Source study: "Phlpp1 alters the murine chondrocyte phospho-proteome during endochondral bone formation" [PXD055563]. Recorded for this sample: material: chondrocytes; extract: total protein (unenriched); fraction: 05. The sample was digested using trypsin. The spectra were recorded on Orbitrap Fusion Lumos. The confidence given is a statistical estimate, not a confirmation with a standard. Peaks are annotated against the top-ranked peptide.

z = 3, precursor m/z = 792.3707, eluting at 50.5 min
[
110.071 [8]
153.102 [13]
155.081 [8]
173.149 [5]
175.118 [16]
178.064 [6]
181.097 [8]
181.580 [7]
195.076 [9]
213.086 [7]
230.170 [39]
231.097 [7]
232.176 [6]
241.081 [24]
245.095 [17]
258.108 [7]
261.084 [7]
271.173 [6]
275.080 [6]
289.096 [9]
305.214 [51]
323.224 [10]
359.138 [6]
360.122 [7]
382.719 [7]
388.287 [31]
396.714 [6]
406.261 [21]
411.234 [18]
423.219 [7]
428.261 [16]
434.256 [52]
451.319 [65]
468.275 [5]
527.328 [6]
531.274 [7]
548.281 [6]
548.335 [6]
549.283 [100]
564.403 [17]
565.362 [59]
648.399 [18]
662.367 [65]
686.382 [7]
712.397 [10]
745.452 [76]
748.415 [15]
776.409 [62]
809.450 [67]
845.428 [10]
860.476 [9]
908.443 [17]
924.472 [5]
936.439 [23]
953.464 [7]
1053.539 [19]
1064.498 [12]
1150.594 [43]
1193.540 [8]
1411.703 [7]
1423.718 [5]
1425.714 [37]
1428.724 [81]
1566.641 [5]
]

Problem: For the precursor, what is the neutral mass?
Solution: 2374.090 Da = 3 × (m/z − 1.00728).

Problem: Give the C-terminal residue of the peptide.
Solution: The residue is lysine (K).

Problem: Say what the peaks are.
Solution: int. DP (213.086), int. PM[+15.9949] (245.095), int. QE (258.108), int. NC[+57.0215] (275.080), int. C[+57.0215]Q (289.096), whole tag (305.214), int. PM[+15.9949]N (359.138), int. DPM[+15.9949] (360.122), y4-NH3 2+ (396.714), a1 (406.261), b1 (434.256), y1 (451.319), b2-H2O (531.274), y2-NH3 (548.335), b2 (549.283), y2 (565.362), y3-CH4SO (648.399), b3 (662.367), y3 (712.397), y4-CH4SO (745.452), a4 (748.415), b4 (776.409), y4 (809.450), y5-CH4SO (860.476), a5 (908.443), y5 (924.472), b5 (936.439), b6 (1064.498), b7 (1193.540), b10 (1566.641)

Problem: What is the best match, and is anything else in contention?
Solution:
1. [+304.2071]-EDLNC[+57.0215]QEEEDPM[+15.9949]NK[+304.2071]	99%

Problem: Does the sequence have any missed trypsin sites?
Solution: The peptide contains none.

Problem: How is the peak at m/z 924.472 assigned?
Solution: For m/z 924.472, the assignment is y5: the last 5 residues (DPMNK), charge 1+.

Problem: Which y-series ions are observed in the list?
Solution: y1, y2, y3, y4 and y5.